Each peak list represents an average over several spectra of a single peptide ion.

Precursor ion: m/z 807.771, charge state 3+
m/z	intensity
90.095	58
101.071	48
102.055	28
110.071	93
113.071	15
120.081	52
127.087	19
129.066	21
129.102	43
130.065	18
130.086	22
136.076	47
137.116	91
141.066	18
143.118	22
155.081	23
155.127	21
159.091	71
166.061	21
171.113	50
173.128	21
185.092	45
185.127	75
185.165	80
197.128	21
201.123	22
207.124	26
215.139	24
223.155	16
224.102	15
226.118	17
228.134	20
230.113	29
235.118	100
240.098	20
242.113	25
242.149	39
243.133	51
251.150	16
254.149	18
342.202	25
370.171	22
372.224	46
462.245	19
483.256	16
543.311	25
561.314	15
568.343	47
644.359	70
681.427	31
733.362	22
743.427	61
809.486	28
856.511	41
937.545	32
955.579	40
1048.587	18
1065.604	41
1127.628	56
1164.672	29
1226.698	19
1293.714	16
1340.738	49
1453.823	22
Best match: IGTTGAIQ[+0.9840]PHINVGDVLVTTASVR[+0.9840] (25%); alternatively IGTTGAIQPHIN[+0.9840]VGDVLVTTASVR[+0.9840] (25%); alternatively IGTTGAIQ[+0.9840]PHIN[+0.9840]VGDVLVTTASVR (10%)
Matched peaks for the first candidate: 171.113 [b2 +IG], 254.149 [b3-H2O], 483.256 [b6-H2O], 143.118 [a2], 110.071 [imm(H)]

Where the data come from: Source organism: Escherichia coli. Fragmented using HCD.